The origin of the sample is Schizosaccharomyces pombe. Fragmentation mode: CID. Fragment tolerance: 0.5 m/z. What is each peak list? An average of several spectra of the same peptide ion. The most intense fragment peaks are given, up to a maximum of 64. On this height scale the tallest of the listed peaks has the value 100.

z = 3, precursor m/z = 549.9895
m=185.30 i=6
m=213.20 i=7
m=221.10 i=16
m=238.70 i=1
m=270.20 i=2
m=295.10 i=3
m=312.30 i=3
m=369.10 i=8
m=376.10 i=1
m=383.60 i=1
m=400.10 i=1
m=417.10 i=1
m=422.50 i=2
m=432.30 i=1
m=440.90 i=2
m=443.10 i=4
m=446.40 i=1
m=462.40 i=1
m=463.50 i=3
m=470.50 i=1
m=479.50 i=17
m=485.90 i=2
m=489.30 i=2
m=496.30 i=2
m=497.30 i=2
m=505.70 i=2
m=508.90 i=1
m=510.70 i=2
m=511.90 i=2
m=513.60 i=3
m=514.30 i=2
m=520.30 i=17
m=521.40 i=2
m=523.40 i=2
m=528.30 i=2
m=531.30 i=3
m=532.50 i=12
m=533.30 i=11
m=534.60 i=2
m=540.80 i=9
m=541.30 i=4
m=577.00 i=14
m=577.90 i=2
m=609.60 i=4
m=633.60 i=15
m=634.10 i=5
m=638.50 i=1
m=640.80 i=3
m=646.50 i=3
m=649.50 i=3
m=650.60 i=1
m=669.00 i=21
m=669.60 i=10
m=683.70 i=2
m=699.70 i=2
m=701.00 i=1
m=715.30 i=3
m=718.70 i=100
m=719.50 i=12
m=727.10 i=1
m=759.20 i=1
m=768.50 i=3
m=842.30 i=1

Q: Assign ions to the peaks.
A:
185.30 a2
213.20 b2
312.30 b3
463.50 y8++
479.50 y13+++ or b5-NH3
520.30 y9++
577.00 y10++
609.60 b6
633.60 y11++
669.00 y12++
718.70 y13++

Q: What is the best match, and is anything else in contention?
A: LVVALLNDAVQHSIR (prob. 0.99)

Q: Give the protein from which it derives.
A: SAGA complex/NuA4 acetyltransferase complex subunit Tra1 (tra1, Q9HFE8), residues 3168 to 3182.

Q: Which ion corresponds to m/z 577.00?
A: m/z 577.00 is labelled y10++, which refers to the last 10 residues (LNDAVQHSIR), charge 2+.

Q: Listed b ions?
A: b2, b3 and b6.

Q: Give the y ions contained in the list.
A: y8, y9, y10, y11, y12 and y13.